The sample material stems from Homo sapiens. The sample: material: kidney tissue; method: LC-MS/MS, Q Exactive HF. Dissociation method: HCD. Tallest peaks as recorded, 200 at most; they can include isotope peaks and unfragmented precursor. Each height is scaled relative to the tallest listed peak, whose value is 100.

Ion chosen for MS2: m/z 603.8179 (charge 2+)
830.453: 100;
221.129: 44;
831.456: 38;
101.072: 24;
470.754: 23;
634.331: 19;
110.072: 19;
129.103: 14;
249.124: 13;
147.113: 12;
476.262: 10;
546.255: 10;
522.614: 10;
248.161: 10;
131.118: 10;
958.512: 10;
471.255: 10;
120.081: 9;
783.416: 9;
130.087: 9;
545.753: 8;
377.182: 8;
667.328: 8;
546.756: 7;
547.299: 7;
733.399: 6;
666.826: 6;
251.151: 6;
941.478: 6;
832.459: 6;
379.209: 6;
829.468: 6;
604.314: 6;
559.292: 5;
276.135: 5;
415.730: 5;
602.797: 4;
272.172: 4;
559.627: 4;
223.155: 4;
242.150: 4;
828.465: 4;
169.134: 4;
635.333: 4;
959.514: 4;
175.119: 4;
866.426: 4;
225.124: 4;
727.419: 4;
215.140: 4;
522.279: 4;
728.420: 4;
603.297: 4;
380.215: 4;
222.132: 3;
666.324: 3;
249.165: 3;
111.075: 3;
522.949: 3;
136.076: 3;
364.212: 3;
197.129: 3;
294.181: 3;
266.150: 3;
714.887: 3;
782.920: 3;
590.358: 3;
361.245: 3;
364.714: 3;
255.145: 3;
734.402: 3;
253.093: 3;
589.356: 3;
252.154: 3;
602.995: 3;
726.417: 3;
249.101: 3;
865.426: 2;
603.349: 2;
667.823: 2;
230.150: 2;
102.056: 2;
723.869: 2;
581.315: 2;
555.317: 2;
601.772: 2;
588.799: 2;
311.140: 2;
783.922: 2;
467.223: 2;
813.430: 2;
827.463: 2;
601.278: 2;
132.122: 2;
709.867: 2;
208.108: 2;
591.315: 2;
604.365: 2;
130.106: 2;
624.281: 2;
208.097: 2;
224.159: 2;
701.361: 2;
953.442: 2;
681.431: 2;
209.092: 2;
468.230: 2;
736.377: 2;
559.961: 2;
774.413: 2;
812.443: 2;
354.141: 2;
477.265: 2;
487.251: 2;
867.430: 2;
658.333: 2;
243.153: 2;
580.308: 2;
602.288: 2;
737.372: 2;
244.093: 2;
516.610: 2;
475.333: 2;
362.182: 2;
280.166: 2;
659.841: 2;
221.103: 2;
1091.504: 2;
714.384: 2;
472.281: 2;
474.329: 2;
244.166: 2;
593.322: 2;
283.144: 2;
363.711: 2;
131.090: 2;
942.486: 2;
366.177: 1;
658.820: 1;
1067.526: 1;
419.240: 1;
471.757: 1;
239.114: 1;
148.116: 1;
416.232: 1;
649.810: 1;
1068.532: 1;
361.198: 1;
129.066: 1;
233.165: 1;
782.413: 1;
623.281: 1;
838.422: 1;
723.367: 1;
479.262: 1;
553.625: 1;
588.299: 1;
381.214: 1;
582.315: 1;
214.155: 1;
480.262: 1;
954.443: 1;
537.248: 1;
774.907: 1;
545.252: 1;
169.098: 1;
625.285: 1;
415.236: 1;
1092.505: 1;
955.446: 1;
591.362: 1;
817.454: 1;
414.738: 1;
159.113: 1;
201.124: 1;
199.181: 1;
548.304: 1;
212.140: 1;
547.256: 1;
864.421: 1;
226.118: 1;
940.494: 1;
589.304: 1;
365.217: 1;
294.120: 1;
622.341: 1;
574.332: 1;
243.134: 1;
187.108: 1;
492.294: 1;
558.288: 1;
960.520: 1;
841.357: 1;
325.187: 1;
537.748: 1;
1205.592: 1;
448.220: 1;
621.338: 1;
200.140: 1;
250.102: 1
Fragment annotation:
- 175.12: y1
- 272.17: y2
- 419.24: y3
- 476.26: y4
- 547.30: y5
- 634.33: y6
- 733.40: y7
- 830.45: y8
- 415.73: y8^2
- 958.51: y9
- 249.12: b2
- 377.18: b3
- 255.15: y2-NH3
- 812.44: y8-H2O
- 813.43: y8-NH3
- 940.49: y9-H2O
- 941.48: y9-NH3
- 470.75: y9-H2O^2
- 221.13: a2
- 129.07: AG internal
- 159.11: VS-CO internal
- 169.10: VS-H2O internal
- 169.13: PV-CO internal
- 187.11: VS internal
- 197.13: PV internal
- 226.12: QP internal
- 276.14: FQ internal
- 325.19: QPV internal
- 559.29: PVSAGF internal
- 101.07: imm. Q
- 120.08: imm. F
- 222.13: a2 iso1
- 416.23: y8^2 iso1
- 471.26: y9-H2O^2 iso1
- 471.76: y9-H2O^2 iso2
- 477.27: y4 iso1
- 548.30: y5 iso1
- 635.33: y6 iso1
- 734.40: y7 iso1
- 831.46: y8 iso1
- 832.46: y8 iso2
- 942.49: y9-NH3 iso1
- 959.51: y9 iso1
- 960.52: y9 iso2
Proposed peptide: TFQPVSAGFPR, high
PTMs: none
Elemental formula: C56H83N15O15
Calculated mass: 1205.6193 Da
Precursor mass error: +1.6 ppm
Explained intensity: 49%
Source protein: Transmembrane protein 177 (TMEM177, Q53S58)
Observed mass: 1205.621 Da
Order not fixed by the main ion series: T1-F2